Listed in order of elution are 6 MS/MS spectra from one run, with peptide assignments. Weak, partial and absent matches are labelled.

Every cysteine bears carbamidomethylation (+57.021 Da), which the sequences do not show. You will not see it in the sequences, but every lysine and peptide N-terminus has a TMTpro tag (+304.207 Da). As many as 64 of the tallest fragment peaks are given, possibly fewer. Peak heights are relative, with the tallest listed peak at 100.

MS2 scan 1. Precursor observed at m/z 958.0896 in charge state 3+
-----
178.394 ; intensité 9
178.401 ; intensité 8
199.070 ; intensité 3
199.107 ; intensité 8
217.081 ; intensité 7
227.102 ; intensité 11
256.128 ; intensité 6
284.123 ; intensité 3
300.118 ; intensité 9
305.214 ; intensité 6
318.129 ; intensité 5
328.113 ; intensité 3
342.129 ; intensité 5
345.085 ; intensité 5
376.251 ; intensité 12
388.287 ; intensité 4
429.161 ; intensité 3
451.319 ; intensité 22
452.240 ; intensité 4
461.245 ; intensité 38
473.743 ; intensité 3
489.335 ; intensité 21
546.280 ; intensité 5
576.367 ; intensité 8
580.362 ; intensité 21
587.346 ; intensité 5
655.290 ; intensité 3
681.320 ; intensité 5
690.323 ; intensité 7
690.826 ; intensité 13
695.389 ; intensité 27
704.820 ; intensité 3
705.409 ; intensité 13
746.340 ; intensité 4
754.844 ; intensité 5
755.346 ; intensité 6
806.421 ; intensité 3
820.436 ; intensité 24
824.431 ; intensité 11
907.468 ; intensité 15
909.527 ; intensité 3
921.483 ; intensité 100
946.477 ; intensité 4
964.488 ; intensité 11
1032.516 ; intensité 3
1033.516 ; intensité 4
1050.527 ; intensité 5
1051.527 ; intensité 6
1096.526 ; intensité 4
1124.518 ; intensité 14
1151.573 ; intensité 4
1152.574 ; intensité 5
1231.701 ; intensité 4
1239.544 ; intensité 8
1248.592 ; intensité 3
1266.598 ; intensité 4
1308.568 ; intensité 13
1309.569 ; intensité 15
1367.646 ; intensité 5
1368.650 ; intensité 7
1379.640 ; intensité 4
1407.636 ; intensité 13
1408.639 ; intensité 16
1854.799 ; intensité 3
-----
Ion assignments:
y1: 451.319
y2: 580.362
y3: 695.389
y4: 824.431
y5: 921.483
y5++: 461.245
y6: 1050.527
y7: 1151.573
y8: 1266.598
y9: 1367.646
b1: 376.251
b2: 489.335
b3: 576.367
b4: 705.409
b5: 820.436
b6: 907.468
b7: 964.488
b8: 1124.518
b9: 1239.544
y4-H2O: 806.421
y5-H2O++: 452.240
y6-H2O: 1032.516
y8-H2O: 1248.592
b7-H2O: 946.477
b10-H3PO4: 1308.568
b11-H3PO4: 1407.636
a8: 1096.526
SE-H2O internal: 199.070
EP-CO internal: 199.107
SE internal: 217.081
EP internal: 227.102
TDT-H2O internal: 300.118
TDT internal: 318.129
PED internal: 342.129
tag ion: 305.214
y6 13C: 1051.527
y7 13C: 1152.574
b10-H3PO4 13C: 1309.569
y9 13C: 1368.650
b11-H3PO4 13C: 1408.639
Top candidate: AISEDSGCDS(ph)VTDTEPEDEK
Match probability: 0.99
Other contenders: none
Mods: phosphorylation on S10 | Theoretical neutral mass: 2871.2502 Da

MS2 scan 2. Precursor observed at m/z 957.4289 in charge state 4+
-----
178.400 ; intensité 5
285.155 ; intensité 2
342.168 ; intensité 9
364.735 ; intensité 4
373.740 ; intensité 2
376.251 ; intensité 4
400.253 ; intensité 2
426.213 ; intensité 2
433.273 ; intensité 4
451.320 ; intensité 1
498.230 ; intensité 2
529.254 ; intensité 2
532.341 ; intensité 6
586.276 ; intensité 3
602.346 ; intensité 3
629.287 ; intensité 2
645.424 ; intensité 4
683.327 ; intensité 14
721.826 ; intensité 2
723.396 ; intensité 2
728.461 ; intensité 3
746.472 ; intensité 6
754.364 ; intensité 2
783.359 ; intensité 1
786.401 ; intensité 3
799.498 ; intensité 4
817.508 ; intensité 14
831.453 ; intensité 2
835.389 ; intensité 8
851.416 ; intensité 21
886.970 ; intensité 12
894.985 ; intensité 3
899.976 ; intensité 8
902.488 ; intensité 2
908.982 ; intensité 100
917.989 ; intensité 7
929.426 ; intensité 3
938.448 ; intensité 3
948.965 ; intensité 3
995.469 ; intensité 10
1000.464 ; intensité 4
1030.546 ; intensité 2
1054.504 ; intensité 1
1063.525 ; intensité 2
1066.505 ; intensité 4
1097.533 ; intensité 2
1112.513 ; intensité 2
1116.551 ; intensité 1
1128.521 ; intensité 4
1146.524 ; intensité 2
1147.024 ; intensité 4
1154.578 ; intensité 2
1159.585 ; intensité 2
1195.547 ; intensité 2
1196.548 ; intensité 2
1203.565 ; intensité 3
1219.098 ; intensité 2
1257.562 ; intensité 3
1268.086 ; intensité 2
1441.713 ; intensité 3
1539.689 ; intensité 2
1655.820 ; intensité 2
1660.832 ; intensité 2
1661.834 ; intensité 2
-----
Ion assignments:
y4: 529.254
y5: 586.276
y6: 683.327
y6++: 342.168
y7: 754.364
y8: 851.416
y8++: 426.213
y9: 938.448
y10: 995.469
y11: 1066.505
y12: 1195.547
b1: 433.273
b2: 532.341
b3: 645.424
b4: 746.472
b5: 817.508
b17++: 1054.504
b4-H2O: 728.461
b5-H2O: 799.498
b19-H3PO4++: 1146.524
b19-H3PO4++ 13C: 1147.024
y12 13C: 1196.548
Top candidate: QVLTAPGS(ph)AGQPRSEDEDS(ph)LEEAGSPAPGPCPR
Match probability: 0.50
Other contenders: QVLTAPGSAGQPRS(ph)EDEDS(ph)LEEAGSPAPGPCPR - 0.25; QVLTAPGS(ph)AGQPRS(ph)EDEDSLEEAGSPAPGPCPR - 0.20
These differ only in where the modification sits.

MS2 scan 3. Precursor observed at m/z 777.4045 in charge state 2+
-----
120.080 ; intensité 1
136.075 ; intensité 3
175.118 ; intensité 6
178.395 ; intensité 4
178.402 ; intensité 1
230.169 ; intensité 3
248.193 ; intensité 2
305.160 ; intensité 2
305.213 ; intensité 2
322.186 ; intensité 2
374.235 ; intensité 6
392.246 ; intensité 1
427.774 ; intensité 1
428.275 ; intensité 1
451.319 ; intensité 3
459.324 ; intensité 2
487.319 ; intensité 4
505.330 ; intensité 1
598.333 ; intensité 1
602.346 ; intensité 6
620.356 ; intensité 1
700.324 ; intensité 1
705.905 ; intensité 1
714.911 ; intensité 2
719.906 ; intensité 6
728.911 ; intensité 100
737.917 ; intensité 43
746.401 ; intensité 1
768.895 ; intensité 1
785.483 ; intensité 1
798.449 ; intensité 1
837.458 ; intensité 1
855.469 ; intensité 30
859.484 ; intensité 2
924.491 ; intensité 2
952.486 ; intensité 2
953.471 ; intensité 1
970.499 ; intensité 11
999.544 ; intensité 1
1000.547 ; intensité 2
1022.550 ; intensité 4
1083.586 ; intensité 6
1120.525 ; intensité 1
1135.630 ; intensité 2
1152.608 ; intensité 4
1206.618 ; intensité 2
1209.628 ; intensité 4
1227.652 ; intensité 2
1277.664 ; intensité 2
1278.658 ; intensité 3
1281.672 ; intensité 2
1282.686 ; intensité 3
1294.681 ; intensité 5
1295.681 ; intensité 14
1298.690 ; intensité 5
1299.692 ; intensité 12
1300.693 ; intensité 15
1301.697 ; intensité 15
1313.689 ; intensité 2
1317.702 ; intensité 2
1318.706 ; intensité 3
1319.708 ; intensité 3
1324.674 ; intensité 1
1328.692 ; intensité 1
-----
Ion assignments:
y1: 175.118
y2: 322.186
y4: 598.333
y6: 798.449
y7: 855.469
y2-NH3: 305.160
y7-H2O: 837.458
y8-NH3: 952.486
b2-H3PO4: 487.319
precursor-NH3++: 768.895
immonium F: 120.080
immonium Y: 136.075
tag ion: 305.213
Top candidate: S(ph)INGSLYIFR
Match probability: 0.90
Other contenders: none
Mods: phosphorylation on S1 | Theoretical neutral mass: 1552.7975 Da

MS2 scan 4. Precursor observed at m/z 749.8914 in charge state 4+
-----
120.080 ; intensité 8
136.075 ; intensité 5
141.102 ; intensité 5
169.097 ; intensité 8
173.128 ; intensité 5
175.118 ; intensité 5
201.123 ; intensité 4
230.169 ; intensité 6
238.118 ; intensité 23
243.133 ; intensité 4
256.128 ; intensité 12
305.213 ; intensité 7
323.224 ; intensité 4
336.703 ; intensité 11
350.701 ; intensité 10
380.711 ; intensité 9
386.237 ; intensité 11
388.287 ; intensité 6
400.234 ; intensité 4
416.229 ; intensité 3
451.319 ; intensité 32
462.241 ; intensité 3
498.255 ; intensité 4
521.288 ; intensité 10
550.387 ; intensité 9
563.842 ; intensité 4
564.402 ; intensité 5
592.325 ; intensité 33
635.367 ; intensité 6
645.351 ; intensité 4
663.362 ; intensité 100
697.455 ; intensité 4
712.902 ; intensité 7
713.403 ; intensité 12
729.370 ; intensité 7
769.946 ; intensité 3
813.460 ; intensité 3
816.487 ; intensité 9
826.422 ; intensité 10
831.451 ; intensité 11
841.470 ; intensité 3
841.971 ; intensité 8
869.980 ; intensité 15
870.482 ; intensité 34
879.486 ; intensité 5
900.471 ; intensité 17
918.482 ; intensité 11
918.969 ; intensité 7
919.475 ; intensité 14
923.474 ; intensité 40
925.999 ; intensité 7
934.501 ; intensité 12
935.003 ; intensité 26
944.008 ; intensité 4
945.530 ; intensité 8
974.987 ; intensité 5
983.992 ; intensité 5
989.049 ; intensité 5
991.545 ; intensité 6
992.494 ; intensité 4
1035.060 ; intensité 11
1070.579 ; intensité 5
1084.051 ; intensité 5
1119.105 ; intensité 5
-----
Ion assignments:
y1: 175.118
y5: 729.370
y6: 826.422
y7: 923.474
y7++: 462.241
y13++: 918.969
b2: 521.288
b3: 592.325
b4: 663.362
b6: 831.451
b7: 918.482
y8-H3PO4: 992.494
y9-H3PO4++: 712.902
y12-H3PO4++: 841.470
y13-H3PO4++: 869.980
y14-H3PO4++: 934.501
y14-NH3++: 974.987
b4-H2O: 645.351
b7-H2O: 900.471
b14-NH3++: 945.530
a4: 635.367
AP-CO internal: 141.102
AP internal: 169.097
SL-CO internal: 173.128
SL internal: 201.123
PAS-H2O internal: 238.118
LE internal: 243.133
PAS internal: 256.128
PASLE internal: 498.255
immonium F: 120.080
immonium Y: 136.075
tag ion: 305.213
y13++ 13C: 919.475
y14-H3PO4++ 13C: 935.003
Top candidate: SEAAPASLEGGSLKS(ph)PPPFFYR
Match probability: 0.98
Other contenders: none
Mods: phosphorylation on S15 | Theoretical neutral mass: 2995.5342 Da

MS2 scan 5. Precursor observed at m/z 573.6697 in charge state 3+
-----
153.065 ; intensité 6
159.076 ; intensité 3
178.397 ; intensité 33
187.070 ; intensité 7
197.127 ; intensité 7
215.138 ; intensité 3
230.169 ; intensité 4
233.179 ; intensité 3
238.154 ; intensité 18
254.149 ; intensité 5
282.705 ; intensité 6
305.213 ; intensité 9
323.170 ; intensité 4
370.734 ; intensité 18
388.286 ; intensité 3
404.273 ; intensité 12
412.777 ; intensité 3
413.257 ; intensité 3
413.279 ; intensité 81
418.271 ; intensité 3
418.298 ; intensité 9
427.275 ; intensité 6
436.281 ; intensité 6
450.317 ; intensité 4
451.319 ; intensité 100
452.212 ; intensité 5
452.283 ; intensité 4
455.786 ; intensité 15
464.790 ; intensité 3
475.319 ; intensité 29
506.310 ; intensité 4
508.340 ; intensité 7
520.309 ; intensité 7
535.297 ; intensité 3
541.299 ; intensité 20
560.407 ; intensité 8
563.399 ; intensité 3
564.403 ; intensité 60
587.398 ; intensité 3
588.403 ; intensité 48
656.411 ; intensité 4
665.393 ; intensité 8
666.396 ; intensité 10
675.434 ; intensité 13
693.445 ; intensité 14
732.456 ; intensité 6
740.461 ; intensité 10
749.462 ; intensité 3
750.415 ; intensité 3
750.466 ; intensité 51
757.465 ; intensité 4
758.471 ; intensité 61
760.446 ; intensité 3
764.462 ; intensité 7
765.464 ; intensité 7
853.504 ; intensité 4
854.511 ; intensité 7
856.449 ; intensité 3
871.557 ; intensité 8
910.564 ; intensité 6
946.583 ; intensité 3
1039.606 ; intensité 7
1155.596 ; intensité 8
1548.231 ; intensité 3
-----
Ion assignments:
y1: 451.319
y2: 564.403
y2++: 282.705
y3: 693.445
y4: 750.466
b1: 418.298
b2: 475.319
b3: 588.403
b4: 675.434
b5: 856.449
b8: 1155.596
y4-H2O: 732.456
y6-H3PO4: 946.583
b5-H3PO4: 758.471
b6-H3PO4: 871.557
a3: 560.407
GE-CO internal: 159.076
GE internal: 187.070
tag ion: 305.213
Top candidate: LGLST(ph)LGELK
Match probability: 0.75
Other contenders: LGLS(ph)TLGELK - 0.25
These differ only in where the modification sits.

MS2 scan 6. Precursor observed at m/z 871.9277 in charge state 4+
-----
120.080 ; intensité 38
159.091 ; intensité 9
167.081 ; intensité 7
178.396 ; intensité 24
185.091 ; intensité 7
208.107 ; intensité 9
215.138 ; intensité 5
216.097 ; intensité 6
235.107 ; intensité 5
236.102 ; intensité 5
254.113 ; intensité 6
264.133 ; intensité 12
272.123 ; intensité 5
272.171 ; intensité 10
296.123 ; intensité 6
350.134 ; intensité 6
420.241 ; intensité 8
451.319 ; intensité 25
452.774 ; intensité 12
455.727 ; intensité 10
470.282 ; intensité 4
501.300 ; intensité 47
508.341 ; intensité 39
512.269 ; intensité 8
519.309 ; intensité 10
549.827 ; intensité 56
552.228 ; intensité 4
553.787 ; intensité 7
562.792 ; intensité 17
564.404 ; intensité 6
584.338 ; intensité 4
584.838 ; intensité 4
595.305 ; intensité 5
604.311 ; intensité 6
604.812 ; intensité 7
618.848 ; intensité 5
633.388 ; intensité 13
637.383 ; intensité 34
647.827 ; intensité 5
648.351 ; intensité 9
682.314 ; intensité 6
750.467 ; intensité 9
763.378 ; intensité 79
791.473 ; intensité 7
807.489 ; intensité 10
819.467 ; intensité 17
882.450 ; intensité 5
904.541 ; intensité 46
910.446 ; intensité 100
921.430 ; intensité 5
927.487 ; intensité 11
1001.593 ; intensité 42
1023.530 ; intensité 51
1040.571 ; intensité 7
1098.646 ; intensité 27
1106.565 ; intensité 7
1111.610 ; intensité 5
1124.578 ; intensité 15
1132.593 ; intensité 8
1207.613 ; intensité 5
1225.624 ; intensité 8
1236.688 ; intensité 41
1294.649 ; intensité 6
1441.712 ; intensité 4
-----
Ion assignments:
y1: 451.319
y2: 508.341
y3: 637.383
y4: 750.467
y5: 807.489
y6: 904.541
y6++: 452.774
y7: 1001.593
y7++: 501.300
y8: 1098.646
y8++: 549.827
b1: 420.241
b2: 519.309
b3: 648.351
b4: 763.378
b5: 910.446
b6: 1023.530
b7: 1124.578
b8: 1225.624
y9-H3PO4++: 584.338
b7-H2O: 1106.565
b8-H2O: 1207.613
b9-H2O: 1294.649
b10-H2O: 1441.712
a5: 882.450
IT internal: 215.138
SQ internal: 216.097
SF internal: 235.107
SFD internal: 350.134
immonium F: 120.080
y9-H3PO4++ 13C: 584.838
Top candidate: DVEDFITTSFDSQETLSS(ph)PPPGLEGK
Match probability: 0.55
Other contenders: DVEDFITTS(ph)FDSQETLSSPPPGLEGK - 0.25; DVEDFITTSFDS(ph)QETLSSPPPGLEGK - 0.05; other - 0.15
These differ only in where the modification sits.

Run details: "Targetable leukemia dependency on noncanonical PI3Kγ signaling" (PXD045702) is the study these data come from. The sample material stems from Homo sapiens. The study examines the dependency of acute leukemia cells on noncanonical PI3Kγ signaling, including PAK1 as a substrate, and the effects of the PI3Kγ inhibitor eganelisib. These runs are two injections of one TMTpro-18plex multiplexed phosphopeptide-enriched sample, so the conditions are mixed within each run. Conditions of this sample: extract: phosphopeptide enrichment (Fe-NTA). Digestion: trypsin. Acquired on Orbitrap Fusion Lumos with HCD.